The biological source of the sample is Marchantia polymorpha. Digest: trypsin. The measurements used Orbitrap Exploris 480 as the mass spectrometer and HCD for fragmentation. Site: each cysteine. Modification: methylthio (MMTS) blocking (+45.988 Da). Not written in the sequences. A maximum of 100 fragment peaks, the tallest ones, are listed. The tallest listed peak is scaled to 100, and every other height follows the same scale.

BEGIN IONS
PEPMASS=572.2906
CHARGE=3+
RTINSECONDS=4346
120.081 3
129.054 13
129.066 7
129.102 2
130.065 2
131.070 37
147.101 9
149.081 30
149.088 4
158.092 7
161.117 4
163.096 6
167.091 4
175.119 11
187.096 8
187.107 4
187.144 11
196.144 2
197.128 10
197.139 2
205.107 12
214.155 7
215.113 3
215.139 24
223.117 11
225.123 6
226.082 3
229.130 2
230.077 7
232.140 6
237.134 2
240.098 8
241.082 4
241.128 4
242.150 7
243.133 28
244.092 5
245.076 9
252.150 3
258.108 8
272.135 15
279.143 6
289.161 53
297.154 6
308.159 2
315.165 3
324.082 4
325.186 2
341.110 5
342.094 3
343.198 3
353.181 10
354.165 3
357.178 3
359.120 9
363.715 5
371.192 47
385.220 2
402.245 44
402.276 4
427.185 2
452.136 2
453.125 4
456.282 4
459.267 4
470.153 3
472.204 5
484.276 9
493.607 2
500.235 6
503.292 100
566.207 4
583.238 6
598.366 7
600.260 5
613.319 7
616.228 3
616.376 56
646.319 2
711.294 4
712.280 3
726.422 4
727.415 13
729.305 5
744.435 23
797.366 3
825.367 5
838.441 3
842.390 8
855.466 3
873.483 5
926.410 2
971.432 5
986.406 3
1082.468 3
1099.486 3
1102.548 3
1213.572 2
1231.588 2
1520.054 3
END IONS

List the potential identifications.
IEQLENDEQLTIGGR
Confidence: 0.99

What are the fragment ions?
- 158.092: y1-NH3
- 175.119: y1
- 214.155: internal-QL-CO
- 215.113: y2-NH3
- 215.139: a2
- 225.123: b2-H2O
- 226.082: internal-EN-H2O
- 230.077: internal-ND
- 232.140: y2
- 240.098: internal-EQ-H2O
- 242.150: internal-QL
- 243.133: b2
- 244.092: internal-EN
- 245.076: internal-DE
- 252.150: y5^2
- 258.108: internal-EQ
- 272.135: y3-NH3
- 289.161: y3
- 341.110: internal-END-H2O
- 343.198: a3
- 353.181: b3-H2O
- 354.165: b3-NH3
- 357.178: internal-LEN
- 359.120: internal-END
- 363.715: y7-H2O^2
- 371.192: b3
- 385.220: y4-NH3
- 402.245: y4
- 456.282: a4
- 472.204: internal-LEND
- 484.276: b4
- 500.235: internal-EQLE
- 503.292: y5
- 598.366: y6-H2O
- 613.319: b5
- 616.376: y6
- 726.422: y7-H2O
- 727.415: y7-NH3
- 744.435: y7
- 825.367: b7-NH3
- 842.390: b7
- 855.466: y8-H2O
- 873.483: y8
- 971.432: b8
- 1082.468: b9-NH3
- 1099.486: b9
- 1102.548: y10
- 1213.572: y11-H2O
- 1231.588: y11

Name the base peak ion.
For m/z 503.292, the assignment is y5: the last 5 residues (TIGGR), charge 1+.

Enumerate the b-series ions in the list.
b2, b3, b4, b5, b7, b8 and b9.